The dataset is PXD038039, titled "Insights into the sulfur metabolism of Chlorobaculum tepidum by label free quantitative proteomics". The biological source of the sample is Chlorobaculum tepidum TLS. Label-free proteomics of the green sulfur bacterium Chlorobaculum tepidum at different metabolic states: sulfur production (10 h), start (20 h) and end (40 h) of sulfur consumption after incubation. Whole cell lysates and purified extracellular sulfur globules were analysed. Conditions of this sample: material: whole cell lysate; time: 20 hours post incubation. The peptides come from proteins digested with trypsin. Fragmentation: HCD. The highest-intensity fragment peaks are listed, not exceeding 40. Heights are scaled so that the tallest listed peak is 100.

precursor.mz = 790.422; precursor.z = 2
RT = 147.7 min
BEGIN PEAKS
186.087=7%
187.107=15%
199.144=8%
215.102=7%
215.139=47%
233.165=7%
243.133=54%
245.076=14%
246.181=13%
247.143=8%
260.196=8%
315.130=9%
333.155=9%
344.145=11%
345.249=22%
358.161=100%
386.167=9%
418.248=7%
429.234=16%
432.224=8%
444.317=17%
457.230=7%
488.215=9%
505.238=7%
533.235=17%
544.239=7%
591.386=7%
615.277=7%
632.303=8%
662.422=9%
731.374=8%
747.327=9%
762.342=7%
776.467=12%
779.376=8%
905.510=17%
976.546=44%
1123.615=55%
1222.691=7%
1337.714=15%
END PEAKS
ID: IEDVFAENAFVVVK
Confidence in the match: 99%
Molecular formula: C74H114N16O22
Share of listed intensity explained: 84%
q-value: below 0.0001
Organism: Chlorobaculum tepidum
Assignments: 246.18 y2 | 345.25 y3 | 444.32 y4 | 591.39 y5 | 662.42 y6 | 776.47 y7 | 905.51 y8 | 976.55 y9 | 1123.62 y10 | 1222.69 y11 | 1337.71 y12 | 243.13 b2 | 358.16 b3 | 457.23 b4 | 215.14 a2 | 429.23 a4 | 186.09 internal NA | 187.11 internal DV-CO | 199.14 internal VV | 215.10 internal DV | 245.08 internal ED | 247.14 internal VF | 315.13 internal AEN | 333.16 internal NAF | 344.15 internal EDV | 386.17 internal AENA | 432.22 internal NAFV